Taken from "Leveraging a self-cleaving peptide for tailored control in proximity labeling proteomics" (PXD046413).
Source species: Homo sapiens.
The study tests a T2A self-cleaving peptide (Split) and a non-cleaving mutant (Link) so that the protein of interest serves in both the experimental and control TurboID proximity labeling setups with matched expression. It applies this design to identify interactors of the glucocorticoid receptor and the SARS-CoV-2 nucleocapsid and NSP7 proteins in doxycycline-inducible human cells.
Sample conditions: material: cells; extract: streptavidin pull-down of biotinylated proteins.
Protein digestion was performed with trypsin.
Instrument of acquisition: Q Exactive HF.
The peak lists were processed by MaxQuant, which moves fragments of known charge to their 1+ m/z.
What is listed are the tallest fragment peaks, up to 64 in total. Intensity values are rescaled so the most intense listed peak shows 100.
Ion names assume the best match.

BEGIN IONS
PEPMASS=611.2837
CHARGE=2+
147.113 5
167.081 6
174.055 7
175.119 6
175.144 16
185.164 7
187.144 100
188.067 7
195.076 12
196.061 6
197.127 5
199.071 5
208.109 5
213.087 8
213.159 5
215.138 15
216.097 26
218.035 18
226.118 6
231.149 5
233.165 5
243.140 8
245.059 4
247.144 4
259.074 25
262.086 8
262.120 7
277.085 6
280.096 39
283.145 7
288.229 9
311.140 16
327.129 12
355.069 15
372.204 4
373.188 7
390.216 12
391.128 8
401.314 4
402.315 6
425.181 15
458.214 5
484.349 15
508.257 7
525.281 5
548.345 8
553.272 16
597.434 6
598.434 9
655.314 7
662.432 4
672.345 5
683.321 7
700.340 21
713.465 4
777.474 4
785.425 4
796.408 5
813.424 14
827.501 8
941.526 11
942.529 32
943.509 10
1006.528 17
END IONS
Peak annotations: 280.096 (y_2 +M(+15.99)N), 243.140 (b_2 +KN), 390.216 (b_3 +F), 553.272 (b_4 +Y), 700.340 (b_5 +F), 813.424 (b_6 +L), 216.097 (y_2-CH4SO), 262.086 (y_2-H2O), 391.128 (y_3-H2O), 226.118 (b_2-NH3), 372.204 (b_3-H2O), 373.188 (b_3-NH3), 683.321 (b_5-NH3), 796.408 (b_6-NH3), 525.281 (a_4), 672.345 (a_5), 785.425 (a_6)
Best match: KNFYFLEM(+15.99)N (99%)
Modifications: oxidation on M8; Molecular formula: C57H80N12O16S; Bonds covered: 6 of 8; Protein match: Propionyl-CoA carboxylase alpha chain, mitochondrial (PCCA, P05165); Protein's organism: Homo sapiens; Precursor neutral mass: 1220.553 Da; Order not shown by the fragments: K1-N2, M8-N9